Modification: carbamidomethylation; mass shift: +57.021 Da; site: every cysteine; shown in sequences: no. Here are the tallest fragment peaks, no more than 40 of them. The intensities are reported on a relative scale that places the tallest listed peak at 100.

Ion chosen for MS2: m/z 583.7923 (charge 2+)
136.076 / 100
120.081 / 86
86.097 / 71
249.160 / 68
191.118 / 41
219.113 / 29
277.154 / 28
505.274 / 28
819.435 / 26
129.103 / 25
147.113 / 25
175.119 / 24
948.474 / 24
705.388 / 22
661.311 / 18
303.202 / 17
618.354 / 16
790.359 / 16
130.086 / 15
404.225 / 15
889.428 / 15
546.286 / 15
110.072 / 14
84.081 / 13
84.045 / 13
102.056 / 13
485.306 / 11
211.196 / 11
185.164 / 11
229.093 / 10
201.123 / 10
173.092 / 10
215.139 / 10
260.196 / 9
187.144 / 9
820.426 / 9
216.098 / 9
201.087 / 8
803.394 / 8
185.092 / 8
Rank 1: FAENSLTGTAR
Confidence: very strong, 98%
PTMs: none; Elemental formula: C49H79N15O18; Intensity explained: 51%; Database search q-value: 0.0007; Precursor neutral mass: 1165.570 Da
Matched peaks:
  175.119 y1
  404.225 y4
  505.274 y5
  618.354 y6
  705.388 y7
  819.435 y8
  948.474 y9
  219.113 b2
  191.118 a2
  173.092 int TA
  187.144 int LT-CO
  201.087 int AE
  201.123 int SL
  215.139 int LT
  84.045 immonium E-H2O
  86.097 immonium L/I
  102.056 immonium E
  120.081 immonium F
  820.426 y8 M+1
Looks chimeric with: YLVEDGADGVK (2+, m/z 583.29): y1 147.113, b2 277.154, y3 303.202, y6 546.286, y7 661.311, y8 790.359, y9 889.428

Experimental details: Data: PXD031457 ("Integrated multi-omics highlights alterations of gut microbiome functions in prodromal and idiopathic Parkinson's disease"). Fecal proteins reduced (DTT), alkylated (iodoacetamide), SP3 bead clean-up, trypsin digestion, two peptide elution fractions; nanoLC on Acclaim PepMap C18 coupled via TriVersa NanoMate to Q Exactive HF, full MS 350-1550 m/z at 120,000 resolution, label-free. The protein sample was treated with trypsin for digestion. The peptides were measured on Q Exactive HF.